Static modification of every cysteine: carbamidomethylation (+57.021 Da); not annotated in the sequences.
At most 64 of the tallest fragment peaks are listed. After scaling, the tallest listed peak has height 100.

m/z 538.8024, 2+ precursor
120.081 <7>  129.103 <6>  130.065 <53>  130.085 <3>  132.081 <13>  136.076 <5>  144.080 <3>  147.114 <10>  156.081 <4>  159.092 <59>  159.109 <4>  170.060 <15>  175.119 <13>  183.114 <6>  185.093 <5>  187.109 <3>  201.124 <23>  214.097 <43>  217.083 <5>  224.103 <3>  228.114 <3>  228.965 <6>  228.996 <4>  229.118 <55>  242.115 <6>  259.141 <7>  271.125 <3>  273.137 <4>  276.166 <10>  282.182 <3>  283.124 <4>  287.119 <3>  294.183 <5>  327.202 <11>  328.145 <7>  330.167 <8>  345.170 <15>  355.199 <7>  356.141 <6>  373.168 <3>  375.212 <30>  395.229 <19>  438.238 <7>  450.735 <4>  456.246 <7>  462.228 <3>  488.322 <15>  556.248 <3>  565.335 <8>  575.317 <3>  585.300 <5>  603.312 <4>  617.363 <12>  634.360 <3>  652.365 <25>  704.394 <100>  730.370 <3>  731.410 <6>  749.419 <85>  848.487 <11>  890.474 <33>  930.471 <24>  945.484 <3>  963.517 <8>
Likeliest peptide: LDVPSGITFK
Conf.: confident
Elemental formula: C50H81N11O15; Monoisotopic mass: 1075.5914 Da; Precursor error: -1.0 ppm; Explained intensity: 38%; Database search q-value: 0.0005; Measured neutral mass: 1075.590 Da; Order taken from the database: G6-I7
Interpreted peaks: y1 +K 147.114, y2 +F 294.183, y3 +T 395.229, y5 +GI 565.335, y6 +S 652.365, y7 +P 749.419, y7^2 375.212, y8 +V 848.487, y9 +D 963.517, b2 +LD 229.118, y1-18 129.103, y1-17 130.085, y6-18 634.360, y7-18 731.410, a2 201.124, internal PSG-18 224.103, internal PSG 242.115, internal PSGI 355.199, internal PSGIT 456.246, internal PSGITF 603.312, immonium F 120.081

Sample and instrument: Conditions of this sample: organism: Metallosphaera javensis; material: whole cells; treatment: none (host monoculture). Proteolytic enzyme: trypsin. MS instrument: Orbitrap Exploris 480 | fragmentation: HCD.